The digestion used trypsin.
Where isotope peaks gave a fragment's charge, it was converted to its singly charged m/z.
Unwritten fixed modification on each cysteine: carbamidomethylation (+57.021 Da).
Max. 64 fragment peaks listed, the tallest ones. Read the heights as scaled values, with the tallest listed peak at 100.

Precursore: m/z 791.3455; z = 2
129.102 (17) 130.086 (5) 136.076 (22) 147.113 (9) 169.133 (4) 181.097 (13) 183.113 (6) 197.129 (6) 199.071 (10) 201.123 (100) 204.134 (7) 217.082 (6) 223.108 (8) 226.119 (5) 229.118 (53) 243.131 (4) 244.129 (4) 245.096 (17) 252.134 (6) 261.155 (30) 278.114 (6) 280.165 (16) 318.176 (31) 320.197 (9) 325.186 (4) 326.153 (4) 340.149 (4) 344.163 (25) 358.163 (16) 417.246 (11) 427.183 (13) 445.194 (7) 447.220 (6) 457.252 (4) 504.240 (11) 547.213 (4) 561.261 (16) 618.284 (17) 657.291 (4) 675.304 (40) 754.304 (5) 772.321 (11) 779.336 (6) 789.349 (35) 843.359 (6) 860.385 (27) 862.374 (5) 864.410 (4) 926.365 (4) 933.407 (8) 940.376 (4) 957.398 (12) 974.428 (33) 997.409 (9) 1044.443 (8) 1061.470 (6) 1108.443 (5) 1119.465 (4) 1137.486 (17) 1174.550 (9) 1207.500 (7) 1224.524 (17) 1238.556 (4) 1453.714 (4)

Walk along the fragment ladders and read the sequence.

Precursor m/z 791.3455 at 2+ works out to 1580.676 Da neutral mass.

y ions, from the C-terminus, starting at water plus a proton (19.018):
y1 147.113: +128.095 = K
y2 204.134: +57.021 = G
y3 261.155: +57.021 = G
y4 318.176: +57.021 = G
y5 447.220: +129.044 = E
y6 504.240: +57.020 = G
y7 561.261: +57.021 = G
y8 618.284: +57.023 = G
y9 675.304: +57.020 = G
y10 789.349: +114.045 = N
y11 860.385: +71.036 = A
y12 974.428: +114.043 = N
y13 1137.486: +163.058 = Y
y14 1224.524: +87.038 = S
From: last y ion; to: whole peptide (MH+); difference: 357.16 = an unread stretch

Reading the b ions from the N-terminus, with a proton (1.007) as the start:
b2 229.118: +228.111 = perhaps D + L/I, or E + V, or M + P (order unknown)
b3 358.163: +129.045 = E
b4 445.194: +87.031 = S

The steps fix [gap 228.111]ESYNANGGGGEGGGK, where a mass stands for residues that they leave open.

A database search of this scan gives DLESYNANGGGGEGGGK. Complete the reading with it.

228.111 Da is DL, whose residues add up to 228.111.
Peptide mass: 1580.670 Da (calculated).

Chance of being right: 99%
Peak identities:
147.113  y1
204.134  y2
261.155  y3
318.176  y4
447.220  y5
504.240  y6
561.261  y7
618.284  y8
675.304  y9
789.349  y10
860.385  y11
974.428  y12
1137.486  y13
1224.524  y14
229.118  b2
358.163  b3
445.194  b4
129.102  y1-18
130.086  y1-17
244.129  y3-17
657.291  y9-18
772.321  y10-17
843.359  y11-17
957.398  y12-17
1207.500  y14-17
340.149  b3-18
427.183  b4-18
201.123  a2
199.071  internal-ES-18
217.082  internal-ES
278.114  internal-YN
136.076  Imm-Y